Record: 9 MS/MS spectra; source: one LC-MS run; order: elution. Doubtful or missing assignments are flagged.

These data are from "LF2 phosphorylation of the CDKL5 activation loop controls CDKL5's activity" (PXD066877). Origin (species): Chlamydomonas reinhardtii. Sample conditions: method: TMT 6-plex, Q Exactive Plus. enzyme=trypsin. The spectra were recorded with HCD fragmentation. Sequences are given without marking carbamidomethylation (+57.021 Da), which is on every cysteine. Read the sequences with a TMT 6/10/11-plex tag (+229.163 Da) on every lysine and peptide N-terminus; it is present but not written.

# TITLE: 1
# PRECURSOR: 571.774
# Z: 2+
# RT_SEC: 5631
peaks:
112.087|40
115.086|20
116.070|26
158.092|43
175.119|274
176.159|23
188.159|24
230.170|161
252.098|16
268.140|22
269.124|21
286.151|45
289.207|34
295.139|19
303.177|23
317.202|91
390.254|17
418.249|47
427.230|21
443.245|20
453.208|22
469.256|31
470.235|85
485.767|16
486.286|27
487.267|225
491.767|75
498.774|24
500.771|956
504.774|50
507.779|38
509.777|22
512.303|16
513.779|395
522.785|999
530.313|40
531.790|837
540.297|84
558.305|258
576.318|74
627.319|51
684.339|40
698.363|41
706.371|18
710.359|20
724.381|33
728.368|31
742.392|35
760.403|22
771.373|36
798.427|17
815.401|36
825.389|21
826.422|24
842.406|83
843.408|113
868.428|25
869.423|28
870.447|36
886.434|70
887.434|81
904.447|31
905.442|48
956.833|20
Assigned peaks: 175.119 -> y1, 303.177 -> y2, 317.202 -> b1, 418.249 -> b2, 576.318 -> b4, 158.092 -> y1-NH3, 286.151 -> y2-NH3, 627.319 -> y6-H3PO4, 728.368 -> y7-H3PO4, 487.267 -> b3-H2O, 558.305 -> b4-H2O, 742.392 -> b6-H3PO4, 870.447 -> b7-H3PO4, 289.207 -> a1, 390.254 -> a2, 522.785 -> p-H3PO4++, 112.087 -> R-NH3 immonium, 230.170 -> whole tag
Putative peptide: STSAPS(ph)QR (0.90); or STS(ph)APSQR (0.05)
PTMs: phosphorylation on S6 | Explained intensity: 40% | Order not shown by the fragments: S3-A4, P5-S6

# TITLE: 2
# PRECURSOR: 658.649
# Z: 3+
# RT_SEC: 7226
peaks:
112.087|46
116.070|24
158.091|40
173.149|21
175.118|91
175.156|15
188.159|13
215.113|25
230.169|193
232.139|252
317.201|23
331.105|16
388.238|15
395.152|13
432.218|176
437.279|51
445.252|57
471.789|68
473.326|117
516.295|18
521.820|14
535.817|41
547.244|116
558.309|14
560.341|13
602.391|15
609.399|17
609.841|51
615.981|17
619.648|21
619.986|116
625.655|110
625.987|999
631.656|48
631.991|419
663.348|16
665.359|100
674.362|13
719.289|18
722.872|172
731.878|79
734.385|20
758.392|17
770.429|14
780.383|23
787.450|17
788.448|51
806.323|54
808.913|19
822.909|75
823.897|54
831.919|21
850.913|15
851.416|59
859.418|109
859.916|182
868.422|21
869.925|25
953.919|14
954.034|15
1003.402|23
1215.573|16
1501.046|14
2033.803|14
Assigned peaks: 175.118 -> y1, 232.139 -> y2, 432.218 -> y4, 547.244 -> y5, 719.289 -> y7, 806.323 -> y8, 317.201 -> b1, 388.238 -> b2, 516.295 -> b4, 437.279 -> b5++, 158.091 -> y1-NH3, 215.113 -> y2-NH3, 395.152 -> y8-NH3++, 1003.402 -> y10-H3PO4, 780.383 -> y14-H3PO4++, 471.789 -> b6-H3PO4++, 535.817 -> b7-H3PO4++, 665.359 -> b10-H3PO4++, 722.872 -> b11-H3PO4++, 758.392 -> b12-H3PO4++, 822.909 -> b13-H3PO4++, 851.416 -> b14-H3PO4++, 625.987 -> p-H3PO4+++, 112.087 -> R-NH3 immonium, 230.169 -> whole tag
Putative peptide: SAGAKS(ph)QSGDDAEGR (0.99)
PTMs: phosphorylation on S6 | Explained intensity: 59% | Order not shown by the fragments: G3-A4, S6-Q7, G9-D10, A12-E13

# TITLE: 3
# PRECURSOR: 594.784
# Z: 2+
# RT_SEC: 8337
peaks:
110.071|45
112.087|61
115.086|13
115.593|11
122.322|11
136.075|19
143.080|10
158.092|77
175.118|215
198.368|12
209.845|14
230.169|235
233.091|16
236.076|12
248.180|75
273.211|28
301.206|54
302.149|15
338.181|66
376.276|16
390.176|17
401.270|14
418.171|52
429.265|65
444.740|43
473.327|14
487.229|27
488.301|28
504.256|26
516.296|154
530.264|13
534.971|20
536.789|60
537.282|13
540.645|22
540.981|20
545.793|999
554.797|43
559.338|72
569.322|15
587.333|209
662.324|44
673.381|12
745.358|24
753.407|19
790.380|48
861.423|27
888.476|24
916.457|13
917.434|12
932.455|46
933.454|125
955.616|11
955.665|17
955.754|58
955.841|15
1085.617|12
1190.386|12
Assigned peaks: 175.118 -> y1, 338.181 -> y2, 301.206 -> b1, 429.265 -> b2, 516.296 -> b3, 587.333 -> b4, 158.092 -> y1-NH3, 504.256 -> y4-H3PO4, 662.324 -> y6-H3PO4, 790.380 -> y7-H3PO4, 569.322 -> b4-H2O, 753.407 -> b6-H3PO4, 273.211 -> a1, 401.270 -> a2, 488.301 -> a3, 559.338 -> a4, 545.793 -> p-H3PO4++, 112.087 -> R-NH3 immonium, 136.075 -> Y immonium, 230.169 -> whole tag
Putative peptide: AQSAPS(ph)YR (0.99)
PTMs: phosphorylation on S6 | Explained intensity: 71% | Order not shown by the fragments: P5-S6

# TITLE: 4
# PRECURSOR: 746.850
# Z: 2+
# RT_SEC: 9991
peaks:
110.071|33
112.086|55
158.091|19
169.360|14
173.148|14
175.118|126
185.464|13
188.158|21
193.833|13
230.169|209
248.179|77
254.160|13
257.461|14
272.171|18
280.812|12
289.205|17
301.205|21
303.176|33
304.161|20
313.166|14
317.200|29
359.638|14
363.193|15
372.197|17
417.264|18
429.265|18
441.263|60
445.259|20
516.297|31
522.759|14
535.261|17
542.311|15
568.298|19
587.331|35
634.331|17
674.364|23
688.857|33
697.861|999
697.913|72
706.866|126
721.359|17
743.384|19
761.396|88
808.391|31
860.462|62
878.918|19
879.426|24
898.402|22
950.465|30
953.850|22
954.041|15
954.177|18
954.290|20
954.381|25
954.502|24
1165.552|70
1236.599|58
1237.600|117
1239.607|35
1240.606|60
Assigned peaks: 175.118 -> y1, 303.176 -> y3, 317.200 -> b1, 445.259 -> b2, 516.297 -> b3, 587.331 -> b4, 674.364 -> b5, 761.396 -> b6, 860.462 -> b7, 158.091 -> y1-NH3, 372.197 -> y4-H3PO4, 535.261 -> y5-H3PO4, 634.331 -> y6-H3PO4, 721.359 -> y7-H3PO4, 808.391 -> y8-H3PO4, 879.426 -> y9-H3PO4, 950.465 -> y10-H3PO4, 743.384 -> b6-H2O, 289.205 -> a1, 417.264 -> a2, 697.861 -> p-H3PO4++, 112.086 -> R-NH3 immonium, 230.169 -> whole tag
Putative peptide: SQAASSVYS(ph)AGR (0.99)
PTMs: phosphorylation on S9 | Explained intensity: 62% | Order not shown by the fragments: Y8-S9, A10-G11

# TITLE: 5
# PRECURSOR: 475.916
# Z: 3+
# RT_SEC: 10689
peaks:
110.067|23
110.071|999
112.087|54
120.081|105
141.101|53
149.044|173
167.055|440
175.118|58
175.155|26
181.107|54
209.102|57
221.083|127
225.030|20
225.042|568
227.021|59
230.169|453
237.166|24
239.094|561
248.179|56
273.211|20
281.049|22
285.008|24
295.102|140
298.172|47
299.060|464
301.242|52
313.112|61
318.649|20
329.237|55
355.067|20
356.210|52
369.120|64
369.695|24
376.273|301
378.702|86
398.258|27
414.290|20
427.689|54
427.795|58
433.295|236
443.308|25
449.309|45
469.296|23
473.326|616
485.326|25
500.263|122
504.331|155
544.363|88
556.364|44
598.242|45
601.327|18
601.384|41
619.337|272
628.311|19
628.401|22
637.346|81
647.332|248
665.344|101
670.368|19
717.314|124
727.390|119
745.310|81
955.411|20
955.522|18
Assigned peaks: 376.273 -> y1, 473.326 -> y2, 237.166 -> y2++, 544.363 -> y3, 598.242 -> b4, 745.310 -> b5, 955.522 -> y7-NH3, 356.210 -> b2-H3PO4, 500.263 -> b4-H3PO4, 647.332 -> b5-H3PO4, 717.314 -> a5, 110.071 -> H immonium, 120.081 -> F immonium, 230.169 -> whole tag
Putative peptide: GS(ph)SGFHAPK (0.75); or GSS(ph)GFHAPK (0.25)

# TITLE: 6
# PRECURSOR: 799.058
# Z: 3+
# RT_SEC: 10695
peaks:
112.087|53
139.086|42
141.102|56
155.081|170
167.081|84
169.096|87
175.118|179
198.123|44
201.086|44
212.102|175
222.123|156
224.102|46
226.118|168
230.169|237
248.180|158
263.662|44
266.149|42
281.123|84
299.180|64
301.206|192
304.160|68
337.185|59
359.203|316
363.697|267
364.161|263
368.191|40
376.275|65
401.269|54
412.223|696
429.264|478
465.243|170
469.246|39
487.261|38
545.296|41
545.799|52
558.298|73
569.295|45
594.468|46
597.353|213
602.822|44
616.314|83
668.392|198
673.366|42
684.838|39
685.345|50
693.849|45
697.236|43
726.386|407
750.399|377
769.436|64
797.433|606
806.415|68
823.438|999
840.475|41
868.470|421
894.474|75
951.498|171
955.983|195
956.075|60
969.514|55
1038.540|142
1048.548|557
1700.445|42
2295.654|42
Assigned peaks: 175.118 -> y1, 359.203 -> y3, 487.261 -> y4, 558.298 -> y5, 726.386 -> y7, 363.697 -> y7++, 823.438 -> y8, 412.223 -> y8++, 894.474 -> y9, 951.498 -> y10, 1048.548 -> y11, 301.206 -> b1, 429.264 -> b2, 597.353 -> b4, 668.392 -> b5, 797.433 -> b6, 868.470 -> b7, 969.514 -> b8, 469.246 -> y4-H2O, 806.415 -> y8-NH3, 1038.540 -> b9-H3PO4, 401.269 -> a2, 769.436 -> a6, 840.475 -> a7, 141.102 -> int. PA-CO, 155.081 -> int. PG, 169.096 -> int. PA, 198.123 -> int. QP-CO, 201.086 -> int. AE, 212.102 -> int. PN, 226.118 -> int. QP, 266.149 -> int. APP, 337.185 -> int. APPA, 368.191 -> int. QPAA, 465.243 -> int. PPAAQ, 112.087 -> R-NH3 immonium, 230.169 -> whole tag
Putative peptide: AQPAAEATS(ph)PNPGAPPAAQPSR (0.99)
PTMs: phosphorylation on S9 | Explained intensity: 77% | Order not shown by the fragments: P3-A4, S9-N11, P16-A17, P20-S21

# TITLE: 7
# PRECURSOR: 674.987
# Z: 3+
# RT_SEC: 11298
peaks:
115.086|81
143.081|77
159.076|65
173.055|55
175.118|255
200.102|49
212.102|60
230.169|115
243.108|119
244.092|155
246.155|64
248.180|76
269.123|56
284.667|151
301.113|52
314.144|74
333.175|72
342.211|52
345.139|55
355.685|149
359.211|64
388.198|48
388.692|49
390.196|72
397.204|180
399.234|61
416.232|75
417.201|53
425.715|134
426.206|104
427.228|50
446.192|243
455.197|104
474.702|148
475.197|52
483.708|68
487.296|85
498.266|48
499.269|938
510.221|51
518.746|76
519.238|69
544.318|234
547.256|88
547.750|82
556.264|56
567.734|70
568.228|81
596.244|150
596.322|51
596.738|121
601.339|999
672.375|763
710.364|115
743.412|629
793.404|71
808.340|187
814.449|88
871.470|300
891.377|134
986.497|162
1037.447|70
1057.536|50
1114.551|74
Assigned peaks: 175.118 -> y1, 246.155 -> y2, 487.296 -> y5, 544.318 -> y6, 601.339 -> y7, 672.375 -> y8, 743.412 -> y9, 814.449 -> y10, 871.470 -> y11, 986.497 -> y12, 1057.536 -> y13, 1114.551 -> y14, 359.211 -> b1, 416.232 -> b2, 808.340 -> b5, 1037.447 -> b8, 342.211 -> y3-NH3, 499.269 -> b3-H3PO4, 596.322 -> b4-H3PO4, 710.364 -> b5-H3PO4, 891.377 -> b6-H2O, 115.086 -> int. AA-CO, 143.081 -> int. AA, 159.076 -> int. TG, 173.055 -> int. DG, 200.102 -> int. GAA, 212.102 -> int. PN, 243.108 -> int. AGGG, 244.092 -> int. GAD, 301.113 -> int. GADG, 345.139 -> int. TGAD, 230.169 -> whole tag
Putative peptide: EGT(ph)PNTGADGAAAGGGALAR (0.99)
PTMs: phosphorylation on T3 | Explained intensity: 68% | Order not shown by the fragments: T3-N5, G16-L18

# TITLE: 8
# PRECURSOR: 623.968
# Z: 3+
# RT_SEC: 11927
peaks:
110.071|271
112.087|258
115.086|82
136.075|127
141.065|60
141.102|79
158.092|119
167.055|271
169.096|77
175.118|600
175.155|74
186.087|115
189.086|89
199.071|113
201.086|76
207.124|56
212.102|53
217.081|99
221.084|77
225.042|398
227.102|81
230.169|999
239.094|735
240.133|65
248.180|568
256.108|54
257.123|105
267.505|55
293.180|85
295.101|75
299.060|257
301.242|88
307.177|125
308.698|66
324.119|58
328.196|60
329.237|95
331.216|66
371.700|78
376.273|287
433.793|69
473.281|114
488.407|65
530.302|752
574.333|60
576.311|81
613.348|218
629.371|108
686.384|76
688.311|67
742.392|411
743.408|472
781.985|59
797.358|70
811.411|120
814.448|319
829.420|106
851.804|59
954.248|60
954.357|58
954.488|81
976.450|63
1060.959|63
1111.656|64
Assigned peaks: 175.118 -> y1, 473.281 -> y5, 530.302 -> y6, 629.371 -> y7, 686.384 -> y8, 743.408 -> y9, 814.448 -> y10, 329.237 -> b1, 158.092 -> y1-NH3, 328.196 -> y3-NH3, 613.348 -> b5-H3PO4, 742.392 -> b6-H3PO4, 829.420 -> b7-H3PO4, 301.242 -> a1, 186.087 -> int. AGG, 257.123 -> int. GGAA, 112.087 -> R-NH3 immonium, 230.169 -> whole tag
Putative peptide: VTGS(ph)GESEAGGVGGAAVR (0.60); or VT(ph)GSGESEAGGVGGAAVR (0.40)

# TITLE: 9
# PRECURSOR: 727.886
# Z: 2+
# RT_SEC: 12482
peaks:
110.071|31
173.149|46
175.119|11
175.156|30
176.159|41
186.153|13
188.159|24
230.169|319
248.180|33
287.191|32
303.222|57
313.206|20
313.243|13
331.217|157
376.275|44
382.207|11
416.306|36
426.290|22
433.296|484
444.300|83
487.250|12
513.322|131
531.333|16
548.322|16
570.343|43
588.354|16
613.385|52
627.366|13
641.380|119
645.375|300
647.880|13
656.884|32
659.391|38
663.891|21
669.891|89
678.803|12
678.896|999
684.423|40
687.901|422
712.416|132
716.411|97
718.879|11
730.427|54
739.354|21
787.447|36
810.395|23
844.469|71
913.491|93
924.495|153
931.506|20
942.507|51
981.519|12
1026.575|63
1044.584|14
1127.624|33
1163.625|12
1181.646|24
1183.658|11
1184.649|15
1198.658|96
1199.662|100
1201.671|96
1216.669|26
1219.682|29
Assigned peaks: 376.275 -> y1, 433.296 -> y2, 548.322 -> y3, 645.375 -> y4, 716.411 -> y5, 787.447 -> y6, 844.469 -> y7, 331.217 -> b1, 444.300 -> b2, 739.354 -> b5, 810.395 -> b6, 627.366 -> y4-H2O, 913.491 -> y8-H3PO4, 1026.575 -> y9-H3PO4, 426.290 -> b2-H2O, 513.322 -> b3-H3PO4, 570.343 -> b4-H3PO4, 641.380 -> b5-H3PO4, 712.416 -> b6-H3PO4, 924.495 -> b8-H3PO4, 981.519 -> b9-H3PO4, 303.222 -> a1, 416.306 -> a2, 678.896 -> p-H3PO4++, 718.879 -> p-H2O++, 230.169 -> whole tag
Putative peptide: TLS(ph)GAAPDGK (0.99)
PTMs: phosphorylation on S3 | Explained intensity: 68% | Order not shown by the fragments: none